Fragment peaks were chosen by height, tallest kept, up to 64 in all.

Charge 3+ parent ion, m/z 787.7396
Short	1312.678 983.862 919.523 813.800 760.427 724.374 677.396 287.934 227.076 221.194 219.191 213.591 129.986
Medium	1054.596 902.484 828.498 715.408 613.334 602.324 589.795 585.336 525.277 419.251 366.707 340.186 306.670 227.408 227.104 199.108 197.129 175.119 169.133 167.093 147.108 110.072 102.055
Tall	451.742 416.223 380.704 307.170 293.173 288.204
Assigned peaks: 175.119 [y1], 288.204 [y2], 602.324 [y5], 715.408 [y6], 828.498 [y7], 1054.596 [y9], 1312.678 [y11], 419.251 [b2], 613.334 [b3], 307.170 [b3(2+)], 380.704 [b4(2+)], 416.223 [b5(2+)], 902.484 [b6], 451.742 [b6(2+)], 525.277 [b7(2+)], 589.795 [b8(2+)], 585.336 [a3], 199.108 [internal EP-CO], 227.104 [internal EP], 340.186 [internal PEL], 102.055 [immonium E], 110.072 [immonium H]
Possible sequences:
1. [+304.2054]-GGH[+57.0215]FAAFEEPELLAQDIR [medium]
Measured neutral mass: 2360.197 Da

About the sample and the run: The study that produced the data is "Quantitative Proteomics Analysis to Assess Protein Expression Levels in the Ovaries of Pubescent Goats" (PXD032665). The sample is from Capra hircus. Conditions of this sample: strain: Anhui white goat; material: ovary; itraq mix: prepubertal and pubertal ovaries. Digestion was done with trypsin. Instrument: Q Exactive HF.